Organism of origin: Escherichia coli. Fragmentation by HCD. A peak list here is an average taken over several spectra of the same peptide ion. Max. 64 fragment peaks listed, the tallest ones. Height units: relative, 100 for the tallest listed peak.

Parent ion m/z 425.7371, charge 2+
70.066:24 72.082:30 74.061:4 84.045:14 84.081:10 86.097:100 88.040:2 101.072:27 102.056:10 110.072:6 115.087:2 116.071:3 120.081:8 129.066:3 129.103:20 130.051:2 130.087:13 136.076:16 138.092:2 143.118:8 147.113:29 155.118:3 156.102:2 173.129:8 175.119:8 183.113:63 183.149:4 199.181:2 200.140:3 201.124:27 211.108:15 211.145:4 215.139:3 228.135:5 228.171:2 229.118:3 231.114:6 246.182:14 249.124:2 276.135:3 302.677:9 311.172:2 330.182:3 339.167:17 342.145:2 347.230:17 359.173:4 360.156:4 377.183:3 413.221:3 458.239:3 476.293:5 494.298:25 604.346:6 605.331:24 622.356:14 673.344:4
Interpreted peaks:
| m/z | ion |
|---|---|
| 147.113 | y1+ +K |
| 246.182 | y2+ +V |
| 347.230 | y3+ +T |
| 494.298 | y4+ +F |
| 622.356 | y5+ +Q |
| 229.118 | b2+ +EV |
| 129.103 | y1-H2O+ |
| 130.087 | y1-NH3+ |
| 228.171 | y2-H2O+ |
| 476.293 | y4-H2O+ |
| 604.346 | y5-H2O+ |
| 605.331 | y5-NH3+ |
| 302.677 | y5-H2O++ |
| 211.108 | b2-H2O+ |
| 339.167 | b3-H2O+ |
| 102.056 | a1+ |
| 201.124 | a2+ |
| 200.140 | int(VQ-CO) |
| 228.135 | int(VQ) |
| 231.114 | int(FT-H2O) |
| 249.124 | int(FT) |
| 276.135 | int(QF) |
| 359.173 | int(QFT-H2O) |
| 377.183 | int(QFT) |
| 72.082 | imm(V) |
| 74.061 | imm(T) |
| 84.045 | imm(E-H2O) |
| 84.081 | imm(K-NH3) |
| 101.072 | imm(Q) |
| 120.081 | imm(F) |
Match: EVQFTVK (prob. 99%)
Elemental formula: C39H63N9O12
Order taken from the database: E1-V2